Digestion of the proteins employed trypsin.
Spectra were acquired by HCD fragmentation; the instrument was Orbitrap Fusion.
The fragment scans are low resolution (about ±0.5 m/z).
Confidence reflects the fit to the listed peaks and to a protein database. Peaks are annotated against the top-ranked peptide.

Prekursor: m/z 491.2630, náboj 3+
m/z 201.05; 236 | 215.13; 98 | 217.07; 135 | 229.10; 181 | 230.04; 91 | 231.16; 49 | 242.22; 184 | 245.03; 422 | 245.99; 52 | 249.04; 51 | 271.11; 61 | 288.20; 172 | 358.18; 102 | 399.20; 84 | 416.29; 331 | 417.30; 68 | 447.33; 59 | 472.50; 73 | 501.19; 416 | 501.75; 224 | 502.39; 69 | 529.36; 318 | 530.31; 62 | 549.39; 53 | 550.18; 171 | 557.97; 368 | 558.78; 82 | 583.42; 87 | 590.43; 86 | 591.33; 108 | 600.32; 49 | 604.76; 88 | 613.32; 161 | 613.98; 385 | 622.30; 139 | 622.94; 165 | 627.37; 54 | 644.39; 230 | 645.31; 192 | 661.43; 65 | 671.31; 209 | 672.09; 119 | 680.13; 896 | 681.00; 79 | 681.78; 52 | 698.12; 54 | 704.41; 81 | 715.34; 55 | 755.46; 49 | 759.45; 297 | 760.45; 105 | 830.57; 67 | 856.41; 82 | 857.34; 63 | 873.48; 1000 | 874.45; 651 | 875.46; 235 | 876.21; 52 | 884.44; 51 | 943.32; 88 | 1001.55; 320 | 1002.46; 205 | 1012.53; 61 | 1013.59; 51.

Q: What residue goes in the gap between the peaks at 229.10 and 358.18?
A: The spacing of 129.08 matches glutamate (E), whose residue mass is 129.04.

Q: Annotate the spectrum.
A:
ion	m/z
y2+ +LR	288.20
y3+ +Q	416.29
y4+ +I	529.36
y5+ +D	644.39
y6+ +D	759.45
y7+ +N	873.48
y8+ +K	1001.55
y8++	501.19
y9++ +L	557.97
y10++ +E	622.30
y11++ +D	680.13
b2+ +ID	229.10
b3+ +E	358.18
b8+	943.32
b8++	472.50
y2-NH3+	271.11
y5-NH3+	627.37
y7-NH3+	856.41
y10-H2O++	613.32
a2+	201.05
y3+ 13C	417.30
y4+ 13C	530.31
y6+ 13C	760.45
y7+ 13C	874.45
y8+ 13C	1002.46

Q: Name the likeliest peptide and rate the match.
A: IDELKNDDIQLR
Match probability: 0.99